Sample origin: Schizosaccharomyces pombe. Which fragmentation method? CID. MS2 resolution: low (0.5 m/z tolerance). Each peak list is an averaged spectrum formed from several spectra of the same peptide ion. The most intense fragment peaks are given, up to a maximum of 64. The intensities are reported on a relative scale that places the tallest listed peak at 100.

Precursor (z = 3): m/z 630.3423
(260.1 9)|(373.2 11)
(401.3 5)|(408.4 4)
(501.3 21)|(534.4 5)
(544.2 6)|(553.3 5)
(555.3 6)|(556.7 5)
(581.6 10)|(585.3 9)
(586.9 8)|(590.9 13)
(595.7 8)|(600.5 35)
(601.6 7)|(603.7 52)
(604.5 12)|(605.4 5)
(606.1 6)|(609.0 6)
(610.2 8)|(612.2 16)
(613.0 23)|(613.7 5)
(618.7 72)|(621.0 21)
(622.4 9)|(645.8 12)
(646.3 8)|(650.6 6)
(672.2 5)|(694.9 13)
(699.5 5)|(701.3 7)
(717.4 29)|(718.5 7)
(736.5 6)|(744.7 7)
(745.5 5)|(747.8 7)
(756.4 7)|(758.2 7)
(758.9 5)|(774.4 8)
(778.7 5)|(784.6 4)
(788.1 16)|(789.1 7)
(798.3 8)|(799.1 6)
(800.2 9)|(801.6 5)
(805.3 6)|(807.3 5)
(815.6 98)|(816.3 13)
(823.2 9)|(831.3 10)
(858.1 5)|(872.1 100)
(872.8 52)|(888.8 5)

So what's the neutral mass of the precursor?
From (m/z − 1.00728) × 3 we get 1888.005 Da.

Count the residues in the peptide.
A total of 17 residues.

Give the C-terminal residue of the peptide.
Lysine, i.e. K.

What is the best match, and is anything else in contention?
M(+15.99)IM(+15.99)PLVATEDGVVQLIK
Confidence in the match: confident, 99%

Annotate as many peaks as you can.
y2: 260.1
y3: 373.2
y4: 501.3
y5: 600.5
y6: 699.5
y7: 756.4
b6: 717.4
b11++: 595.7
b12++: 645.8
b13++: 694.9
b15++: 815.6
y11++ or b11-H2O++: 586.9
y5 13C: 601.6
b6 13C: 718.5

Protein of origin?
Acetyl-CoA carboxylase (cut6, P78820), residues 746 to 762.

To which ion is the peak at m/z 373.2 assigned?
The ion y3 gives the peak at m/z 373.2; it corresponds to the last 3 residues (LIK), charge 1+.

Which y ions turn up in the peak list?
y2, y3, y4, y5, y6 and y7.

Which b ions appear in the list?
b6, b11, b12, b13 and b15.